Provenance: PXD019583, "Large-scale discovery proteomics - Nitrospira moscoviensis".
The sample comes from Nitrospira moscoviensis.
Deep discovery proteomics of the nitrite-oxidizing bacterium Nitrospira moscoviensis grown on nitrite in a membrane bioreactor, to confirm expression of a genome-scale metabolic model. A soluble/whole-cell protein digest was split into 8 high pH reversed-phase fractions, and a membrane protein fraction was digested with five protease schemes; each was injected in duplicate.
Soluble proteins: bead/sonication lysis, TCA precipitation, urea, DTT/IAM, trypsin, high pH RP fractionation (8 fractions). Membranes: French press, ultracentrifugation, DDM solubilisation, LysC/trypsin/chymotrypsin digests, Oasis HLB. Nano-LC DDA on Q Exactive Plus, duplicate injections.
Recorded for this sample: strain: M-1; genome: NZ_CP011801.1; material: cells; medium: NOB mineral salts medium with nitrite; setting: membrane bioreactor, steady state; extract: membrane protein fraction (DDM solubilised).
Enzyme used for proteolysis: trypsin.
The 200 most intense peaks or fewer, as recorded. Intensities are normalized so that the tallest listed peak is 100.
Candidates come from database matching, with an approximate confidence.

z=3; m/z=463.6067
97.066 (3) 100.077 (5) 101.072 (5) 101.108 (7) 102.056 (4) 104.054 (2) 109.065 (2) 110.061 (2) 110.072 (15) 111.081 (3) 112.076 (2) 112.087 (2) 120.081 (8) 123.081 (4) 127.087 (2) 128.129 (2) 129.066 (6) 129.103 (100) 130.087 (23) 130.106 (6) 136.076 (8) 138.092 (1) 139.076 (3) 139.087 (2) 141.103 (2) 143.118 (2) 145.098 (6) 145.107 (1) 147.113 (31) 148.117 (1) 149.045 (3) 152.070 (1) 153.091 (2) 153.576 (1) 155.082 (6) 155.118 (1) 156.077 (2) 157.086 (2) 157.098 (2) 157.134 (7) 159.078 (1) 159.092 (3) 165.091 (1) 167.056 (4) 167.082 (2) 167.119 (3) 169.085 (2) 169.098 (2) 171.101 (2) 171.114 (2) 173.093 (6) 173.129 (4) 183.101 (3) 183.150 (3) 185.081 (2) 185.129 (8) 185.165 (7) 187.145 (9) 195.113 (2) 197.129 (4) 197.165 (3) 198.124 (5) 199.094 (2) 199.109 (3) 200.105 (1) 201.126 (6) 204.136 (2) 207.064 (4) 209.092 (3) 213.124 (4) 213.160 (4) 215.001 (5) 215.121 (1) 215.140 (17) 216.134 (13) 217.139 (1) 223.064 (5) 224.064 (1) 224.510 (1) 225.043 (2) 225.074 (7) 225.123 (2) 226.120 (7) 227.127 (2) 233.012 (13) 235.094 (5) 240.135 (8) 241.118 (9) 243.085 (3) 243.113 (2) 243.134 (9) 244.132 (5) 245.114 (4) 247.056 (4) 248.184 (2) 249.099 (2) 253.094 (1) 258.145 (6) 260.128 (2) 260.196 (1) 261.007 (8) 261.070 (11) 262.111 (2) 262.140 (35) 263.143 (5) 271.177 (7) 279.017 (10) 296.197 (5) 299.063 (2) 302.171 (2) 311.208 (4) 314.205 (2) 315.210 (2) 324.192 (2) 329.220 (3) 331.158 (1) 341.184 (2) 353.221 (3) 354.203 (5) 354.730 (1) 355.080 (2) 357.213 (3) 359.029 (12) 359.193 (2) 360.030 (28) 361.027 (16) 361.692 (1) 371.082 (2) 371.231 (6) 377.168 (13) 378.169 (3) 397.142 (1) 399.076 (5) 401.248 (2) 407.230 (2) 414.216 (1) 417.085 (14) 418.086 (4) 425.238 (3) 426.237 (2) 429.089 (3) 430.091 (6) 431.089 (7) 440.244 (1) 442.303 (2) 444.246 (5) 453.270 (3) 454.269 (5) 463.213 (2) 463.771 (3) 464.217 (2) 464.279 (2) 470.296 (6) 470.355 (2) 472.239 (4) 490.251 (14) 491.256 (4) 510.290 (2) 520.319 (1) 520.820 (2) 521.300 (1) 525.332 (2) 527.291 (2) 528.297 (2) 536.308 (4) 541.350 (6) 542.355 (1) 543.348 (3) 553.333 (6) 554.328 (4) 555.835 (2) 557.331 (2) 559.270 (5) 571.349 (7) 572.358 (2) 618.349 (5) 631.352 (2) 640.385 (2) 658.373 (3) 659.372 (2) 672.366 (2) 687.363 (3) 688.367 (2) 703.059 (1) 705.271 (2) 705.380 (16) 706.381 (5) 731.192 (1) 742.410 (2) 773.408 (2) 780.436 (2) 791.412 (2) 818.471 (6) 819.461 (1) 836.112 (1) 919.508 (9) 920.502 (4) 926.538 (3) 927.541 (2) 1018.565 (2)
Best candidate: KEIVTISKIDDK (confidence 0.99)
Error: +4.3 ppm
Cleavages seen: 10 of 11
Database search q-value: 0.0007
Protein match: ATP synthase subunit alpha (atpA, A0A0K2G725)
Species: Nitrospira moscoviensis
Order not fixed by the main ion series: K1-E2
Matched peaks:
101.108,a1
102.056,Imm-E
129.103,y1-H2O
130.087,y1-NH3
130.106,y1-H2O iso1
147.113,y1
148.117,y1 iso1
240.135,b2-H2O
241.118,b2-NH3
244.132,y2-H2O
245.114,y2-NH3
258.145,b2
262.140,y2
263.143,y2 iso1
302.171,internal-TIS
311.208,internal-ISK-H2O
329.220,internal-ISK
353.221,b3-H2O
354.203,b3-NH3
357.213,internal-KID
371.231,b3
377.168,y3
378.169,y3 iso1
442.303,a4
444.246,internal-SKID
453.270,b4-NH3
470.296,b4
472.239,y4-H2O
490.251,y4
491.256,y4 iso1
543.348,a5
553.333,b5-H2O
554.328,b5-NH3
557.331,y10-H2O^2+
571.349,b5
572.358,b5 iso1
618.349,y5
687.363,y6-H2O
688.367,y6-H2O iso1
705.380,y6
706.381,y6 iso1
818.471,y7
919.508,y8
1018.565,y9